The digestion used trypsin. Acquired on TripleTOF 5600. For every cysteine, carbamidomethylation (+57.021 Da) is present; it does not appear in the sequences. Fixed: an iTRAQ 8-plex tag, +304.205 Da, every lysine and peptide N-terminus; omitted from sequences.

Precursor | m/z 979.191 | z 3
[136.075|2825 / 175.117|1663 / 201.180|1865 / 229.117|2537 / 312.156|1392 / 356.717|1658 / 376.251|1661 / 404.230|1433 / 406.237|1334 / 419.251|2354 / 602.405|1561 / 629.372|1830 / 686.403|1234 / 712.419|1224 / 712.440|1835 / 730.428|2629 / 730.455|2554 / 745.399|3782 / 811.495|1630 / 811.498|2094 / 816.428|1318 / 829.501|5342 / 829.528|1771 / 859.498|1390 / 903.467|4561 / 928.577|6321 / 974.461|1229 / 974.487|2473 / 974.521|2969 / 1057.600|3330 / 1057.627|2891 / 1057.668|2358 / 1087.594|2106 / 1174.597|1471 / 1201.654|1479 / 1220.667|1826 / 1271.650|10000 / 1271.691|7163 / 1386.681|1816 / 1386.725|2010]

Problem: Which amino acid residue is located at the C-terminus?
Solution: R, that is, arginine.

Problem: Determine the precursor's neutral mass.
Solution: By the relation M = (m/z − 1.00728) × 3, M is 2934.551 Da.

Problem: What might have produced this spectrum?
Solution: GGPLTVVEYSELDPSLASAVNQATGR
Reliability: very strong, 99%

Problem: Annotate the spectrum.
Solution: 175.117 = y1; 404.230 = y4; 745.399 = y7; 816.428 = y8; 903.467 = y9; 974.487 = y10; 1087.594 = y11; 1174.597 = y12; 1271.650 = y13; 1386.681 = y14; 419.251 = b2; 730.428 = b5; 829.501 = b6; 928.577 = b7; 1057.627 = b8; 1220.667 = b9; 712.440 = b5-H2O; 811.498 = b6-H2O; 229.117 = int(VE); 136.075 = immonium Y

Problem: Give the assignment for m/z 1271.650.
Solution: The peak at m/z 1271.650 comes from y13, that is, the last 13 residues (PSLASAVNQATGR), charge 1+.

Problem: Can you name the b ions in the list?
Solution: b2, b5, b6, b7, b8 and b9.

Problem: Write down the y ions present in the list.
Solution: y1, y4, y7, y8, y9, y10, y11, y12, y13 and y14.

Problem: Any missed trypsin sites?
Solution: The peptide contains none.